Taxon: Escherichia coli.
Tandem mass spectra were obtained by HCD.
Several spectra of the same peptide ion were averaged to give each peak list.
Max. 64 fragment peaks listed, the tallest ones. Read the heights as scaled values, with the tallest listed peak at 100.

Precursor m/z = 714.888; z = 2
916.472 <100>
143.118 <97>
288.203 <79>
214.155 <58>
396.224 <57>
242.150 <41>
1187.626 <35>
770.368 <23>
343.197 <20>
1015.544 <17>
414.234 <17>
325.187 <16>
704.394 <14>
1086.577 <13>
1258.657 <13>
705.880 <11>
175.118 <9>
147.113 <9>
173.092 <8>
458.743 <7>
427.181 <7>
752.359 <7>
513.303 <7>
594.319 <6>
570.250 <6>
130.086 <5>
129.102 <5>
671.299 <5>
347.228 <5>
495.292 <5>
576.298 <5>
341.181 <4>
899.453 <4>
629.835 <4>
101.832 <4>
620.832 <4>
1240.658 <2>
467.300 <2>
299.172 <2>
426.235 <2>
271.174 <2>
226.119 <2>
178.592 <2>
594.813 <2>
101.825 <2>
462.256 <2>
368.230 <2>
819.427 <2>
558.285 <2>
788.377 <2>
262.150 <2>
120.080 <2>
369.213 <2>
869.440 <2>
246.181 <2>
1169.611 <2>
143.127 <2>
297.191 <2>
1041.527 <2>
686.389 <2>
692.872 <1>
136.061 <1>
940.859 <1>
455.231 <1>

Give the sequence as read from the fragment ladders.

The uncharged mass of the precursor at m/z 714.888 (2+) is 1427.761 Da.

From a start of water plus a proton (19.018), the y ions read from the C-terminal end:
y1 147.113: +128.095 = K
y2 246.181: +99.068 = V
y3 347.228: +101.047 = T
y4 462.256: +115.028 = D
y5 576.298: +114.042 = N
y6 704.394: +128.096 = K
y7 819.427: +115.033 = D
y8 916.472: +97.045 = P
y9 1015.544: +99.072 = V
y10 1086.577: +71.033 = A
y11 1187.626: +101.049 = T
y12 1258.657: +71.031 = A
End of the y ladder to MH+: 170.11 = possibly A + V, or G + L/I

In the b series, reading runs from the N-terminus and begins at a proton (1.007):
b2 242.150: +241.143 = possibly L/I + Q
b3 343.197: +101.047 = T
b4 414.234: +71.037 = A
b5 513.303: +99.069 = V

Sequence with mass gaps: <gap 170.11>ATAVPDKNDTVK.

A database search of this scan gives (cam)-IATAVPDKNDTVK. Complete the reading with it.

Gap 170.11 -> (cam)-I (170.106)
Peptide mass: 1427.762 Da (calculated).

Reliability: very high
Fragment annotation: 916.472 is y8, 143.118 is a1, 214.155 is a2, 396.224 is b4-18, 242.150 is b2, 1187.626 is y11, 343.197 is b3, 1015.544 is y9, 414.234 is b4, 325.187 is b3-18, 704.394 is y6, 1086.577 is y10, 1258.657 is y12, 705.880 is parent-18^2+, 147.113 is y1, 173.092 is internal-AT, 458.743 is y8^2+, 513.303 is b5, 594.319 is y11^2+, 570.250 is internal-PDKND, 130.086 is y1-17, 129.102 is y1-18, 671.299 is internal-PDKNDT, 347.228 is y3, 495.292 is b5-18, 576.298 is y5, 341.181 is internal-PDK, 899.453 is y8-17, 629.835 is y12^2+, 620.832 is y12-18^2+, 1240.658 is y12-18, 594.813 is y11^2+ M+1, 462.256 is y4, 819.427 is y7, 558.285 is y5-18, 369.213 is internal-TAVP, 246.181 is y2, 1169.611 is y11-18, 686.389 is y6-18, 455.231 is internal-PDKN